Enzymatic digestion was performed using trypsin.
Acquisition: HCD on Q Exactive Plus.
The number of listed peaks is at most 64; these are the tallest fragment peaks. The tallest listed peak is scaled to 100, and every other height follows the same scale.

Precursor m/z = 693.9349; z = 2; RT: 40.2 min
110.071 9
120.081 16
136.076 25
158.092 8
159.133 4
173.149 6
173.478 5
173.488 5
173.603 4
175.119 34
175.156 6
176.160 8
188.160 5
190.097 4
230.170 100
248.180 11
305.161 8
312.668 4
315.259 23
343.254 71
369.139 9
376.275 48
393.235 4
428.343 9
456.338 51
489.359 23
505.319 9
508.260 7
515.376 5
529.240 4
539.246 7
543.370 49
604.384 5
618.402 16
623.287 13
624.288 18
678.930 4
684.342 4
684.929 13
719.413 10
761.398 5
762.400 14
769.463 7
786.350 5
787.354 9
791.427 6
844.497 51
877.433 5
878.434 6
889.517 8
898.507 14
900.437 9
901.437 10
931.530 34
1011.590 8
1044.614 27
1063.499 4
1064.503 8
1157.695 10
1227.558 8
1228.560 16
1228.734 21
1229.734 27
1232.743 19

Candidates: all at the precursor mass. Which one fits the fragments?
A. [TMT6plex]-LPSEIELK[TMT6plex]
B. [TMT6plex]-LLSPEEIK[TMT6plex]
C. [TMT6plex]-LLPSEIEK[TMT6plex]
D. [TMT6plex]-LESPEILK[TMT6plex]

B. The matched b and y ions number 8 for A, 12 for B, 9 for C and 6 for D.

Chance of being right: 0.99
Peak assignments: 230.170: whole tag, 315.259: a1, 343.254: b1, 376.275: y1, 428.343: a2, 456.338: b2, 489.359: y2, 515.376: a3, 543.370: b3, 618.402: y3, 684.929: p-H2O²⁺, 769.463: b5, 844.497: y5, 898.507: b6, 931.530: y6, 1011.590: b7, 1044.614: y7